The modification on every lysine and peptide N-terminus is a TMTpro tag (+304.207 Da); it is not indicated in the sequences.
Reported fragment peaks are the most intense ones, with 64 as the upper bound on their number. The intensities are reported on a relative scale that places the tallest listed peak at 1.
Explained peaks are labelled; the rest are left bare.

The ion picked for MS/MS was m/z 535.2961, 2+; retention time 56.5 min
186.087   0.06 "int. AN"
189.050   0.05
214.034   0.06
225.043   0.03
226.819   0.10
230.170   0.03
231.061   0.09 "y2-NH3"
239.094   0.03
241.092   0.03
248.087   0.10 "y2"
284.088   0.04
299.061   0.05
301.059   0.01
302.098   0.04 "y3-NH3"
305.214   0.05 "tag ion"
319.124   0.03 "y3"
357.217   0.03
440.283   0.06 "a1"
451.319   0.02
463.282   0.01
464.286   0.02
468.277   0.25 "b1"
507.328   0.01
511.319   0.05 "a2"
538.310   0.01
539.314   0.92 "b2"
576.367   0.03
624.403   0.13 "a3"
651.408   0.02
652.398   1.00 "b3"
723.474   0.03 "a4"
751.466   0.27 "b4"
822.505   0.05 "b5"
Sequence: YAIVAND
P(correct): 95%
Other possibilities: nothing close
Elemental formula: C42[13C]7H77N9[15N]2O15
Intensity explained: 85%
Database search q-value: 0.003
Order not fixed by the main ion series: N6-D7

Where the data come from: The protein sample was treated with trypsin for digestion. These spectra were measured on Orbitrap Fusion Lumos.